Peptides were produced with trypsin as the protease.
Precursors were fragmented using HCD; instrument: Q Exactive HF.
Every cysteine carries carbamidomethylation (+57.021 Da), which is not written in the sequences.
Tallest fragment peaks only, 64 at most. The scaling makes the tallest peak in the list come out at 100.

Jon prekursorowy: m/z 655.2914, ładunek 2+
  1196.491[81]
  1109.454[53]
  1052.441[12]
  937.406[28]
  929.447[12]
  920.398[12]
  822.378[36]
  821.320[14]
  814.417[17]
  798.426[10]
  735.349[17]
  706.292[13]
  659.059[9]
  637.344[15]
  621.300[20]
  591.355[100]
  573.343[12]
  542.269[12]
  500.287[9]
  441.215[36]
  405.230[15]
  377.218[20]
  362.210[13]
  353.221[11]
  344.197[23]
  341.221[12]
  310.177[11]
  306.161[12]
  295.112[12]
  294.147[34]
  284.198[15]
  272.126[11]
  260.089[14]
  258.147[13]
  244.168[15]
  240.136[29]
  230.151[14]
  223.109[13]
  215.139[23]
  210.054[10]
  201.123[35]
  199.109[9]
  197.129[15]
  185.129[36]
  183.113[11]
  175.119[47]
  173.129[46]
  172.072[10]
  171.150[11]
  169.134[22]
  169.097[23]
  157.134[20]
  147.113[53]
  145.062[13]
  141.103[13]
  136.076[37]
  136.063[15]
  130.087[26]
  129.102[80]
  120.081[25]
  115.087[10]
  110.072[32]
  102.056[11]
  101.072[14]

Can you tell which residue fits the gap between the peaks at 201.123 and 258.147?
The interval measures 57.024 and matches glycine (G), residue mass 57.021.

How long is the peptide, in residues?
Peptide length = 12 residues.

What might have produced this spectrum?
ISGDDSNSEVMR - 99%

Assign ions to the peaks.
- 175.119: y1
- 306.161: y2
- 405.230: y3
- 621.300: y5
- 735.349: y6
- 822.378: y7
- 937.406: y8
- 1052.441: y9
- 1109.454: y10
- 1196.491: y11
- 201.123: b2
- 258.147: b3
- 183.113: b2-H2O
- 240.136: b3-H2O
- 173.129: a2
- 230.151: a3
- 260.089: int(SGD)
- 102.056: immonium E

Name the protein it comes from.
ATP-dependent Clp protease ATP-binding subunit clpX-like, mitochondrial (CELE_D2030.2, P90788, Caenorhabditis elegans), residues 424 to 435.

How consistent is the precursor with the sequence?
The computed m/z is 655.2881; the error is therefore +5.1 ppm.

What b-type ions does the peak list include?
b2 and b3.

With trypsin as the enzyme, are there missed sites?
No site was missed.